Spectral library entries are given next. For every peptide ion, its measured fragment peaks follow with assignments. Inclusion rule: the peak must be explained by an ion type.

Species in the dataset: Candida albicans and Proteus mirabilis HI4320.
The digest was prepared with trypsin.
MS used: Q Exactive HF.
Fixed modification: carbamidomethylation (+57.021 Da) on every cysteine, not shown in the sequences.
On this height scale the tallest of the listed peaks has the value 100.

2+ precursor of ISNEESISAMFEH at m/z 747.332
156.077 / 100 "y1"
432.186 / 38 "y3"
267.107 / 31 "y2-H2O"
285.118 / 29 "y2"
721.296 / 27 "y6"
120.081 / 26 "F immonium"
244.092 / 25 "internal-NE"
563.225 / 24 "y4"
173.128 / 23 "a2"
201.123 / 22 "b2"
202.082 / 19 "internal-SN"
331.124 / 18 "internal-SNE"
216.098 / 17 "internal-NE-CO"
634.263 / 16 "y5"
226.082 / 14 "internal-NE-H2O"
921.416 / 13 "y8"
183.113 / 12 "b2-H2O"
290.116 / 10 "internal-SAM"
199.071 / 9 "internal-ES-H2O"
437.185 / 9 "internal-SAMF"
297.156 / 8 "b3-H2O"
834.377 / 8 "y7"
277.120 / 7 "internal-FE"
373.134 / 7 "internal-NEE"
460.165 / 7 "internal-SNEE"
184.071 / 6 "internal-SN-H2O"
241.081 / 6 "internal-EE-H2O"
217.080 / 5 "internal-ES"
259.093 / 5 "internal-EE"
Match confidence: 0.99

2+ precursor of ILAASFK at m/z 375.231
120.081 / 100 "F immonium"
147.113 / 50 "y1"
129.102 / 37 "y1-H2O"
199.181 / 35 "a2"
130.087 / 28 "y1-NH3"
381.213 / 27 "y3"
523.284 / 26 "y5"
294.182 / 25 "y2"
230.113 / 13 "internal-AAS"
212.103 / 11 "internal-AAS-H2O"
185.129 / 10 "internal-LA"
636.378 / 10 "y6"
452.253 / 9 "y4"
159.078 / 8 "internal-AS"
256.164 / 6 "internal-LAA"
143.082 / 6 "internal-AA"
276.172 / 4 "y2-H2O"
Match confidence: 0.99

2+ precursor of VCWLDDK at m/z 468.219
262.139 / 100 "y2"
129.102 / 87 "y1-H2O"
147.113 / 81 "y1"
377.166 / 78 "y3"
130.086 / 55 "y1-NH3"
490.253 / 43 "y4"
159.092 / 35 "W immonium"
676.331 / 31 "y5"
260.106 / 23 "b2"
133.042 / 21 "C(cam) immonium"
836.364 / 15 "y6"
244.130 / 13 "y2-H2O"
Match confidence: 0.99

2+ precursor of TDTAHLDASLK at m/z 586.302
147.113 / 100 "y1"
130.086 / 97 "y1-NH3"
129.102 / 88 "y1-H2O"
217.082 / 70 "b2"
646.373 / 39 "y6"
418.266 / 36 "y4"
300.120 / 35 "b3-H2O"
189.087 / 33 "a2"
783.439 / 32 "y7"
260.198 / 29 "y2"
526.227 / 29 "b5"
533.294 / 27 "y5"
251.150 / 25 "internal-HL"
894.401 / 25 "b9-H2O"
498.230 / 24 "a5"
209.104 / 22 "internal-AH"
754.335 / 21 "b7"
639.312 / 20 "b6"
318.130 / 20 "b3"
310.149 / 20 "internal-TAH"
392.222 / 19 "y7++"
366.178 / 17 "internal-HLD"
274.103 / 16 "internal-DAS"
256.094 / 13 "internal-DAS-H2O"
825.369 / 12 "b8"
223.155 / 12 "internal-HL-CO"
199.071 / 11 "b2-H2O"
347.230 / 10 "y3"
181.109 / 10 "internal-AH-CO"
371.157 / 9 "b4-H2O"
955.513 / 8 "y9"
854.469 / 8 "y8"
423.237 / 7 "internal-TAHL"
611.312 / 7 "a6"
Match confidence: 0.99

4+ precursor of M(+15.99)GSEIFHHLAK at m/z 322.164
120.081 / 100 "F immonium"
129.102 / 51 "y1-H2O"
130.086 / 35 "y1-NH3"
251.150 / 33 "internal-HL"
285.134 / 31 "internal-FH"
147.112 / 27 "y1"
223.156 / 24 "internal-HL-CO"
275.125 / 21 "internal-HH"
468.292 / 19 "y4"
218.150 / 19 "y2"
331.234 / 19 "y3"
357.139 / 18 "b4-CH4SO"
422.194 / 18 "internal-FHH"
141.066 / 13 "b2-CH4SO"
257.139 / 13 "internal-FH-CO"
205.063 / 12 "b2"
Match confidence: 0.99